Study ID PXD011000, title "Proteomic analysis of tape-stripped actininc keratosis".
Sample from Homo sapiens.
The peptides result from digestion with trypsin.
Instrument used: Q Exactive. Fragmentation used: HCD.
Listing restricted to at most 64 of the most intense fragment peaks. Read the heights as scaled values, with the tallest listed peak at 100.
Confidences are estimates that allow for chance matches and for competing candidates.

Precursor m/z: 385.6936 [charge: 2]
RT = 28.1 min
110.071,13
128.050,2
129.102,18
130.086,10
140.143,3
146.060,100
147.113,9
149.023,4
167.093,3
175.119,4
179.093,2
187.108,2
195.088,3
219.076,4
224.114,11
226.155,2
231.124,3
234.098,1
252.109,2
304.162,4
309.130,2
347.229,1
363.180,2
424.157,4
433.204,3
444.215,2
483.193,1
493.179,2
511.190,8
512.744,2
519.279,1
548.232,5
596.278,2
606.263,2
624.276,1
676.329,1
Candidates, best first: {"(+57.02)-HGGSDIK": "55%", "H(+57.02)GGSDIK": "30%", "(+57.02)-HGGDSIK": "5%"}
Species: Homo sapiens
Neutral mass: 769.373 Da
Ion assignments for the leading candidate: 110.071 -> imm. H, 129.102 -> y1-H2O, 130.086 -> y1-NH3, 147.113 -> y1, 167.093 -> a1, 195.088 -> b1, 224.114 -> a2, 234.098 -> b2-H2O, 252.109 -> b2, 309.130 -> b3, 483.193 -> a5, 493.179 -> b5-H2O, 511.190 -> b5, 519.279 -> y5, 596.278 -> a6, 606.263 -> b6-H2O, 624.276 -> b6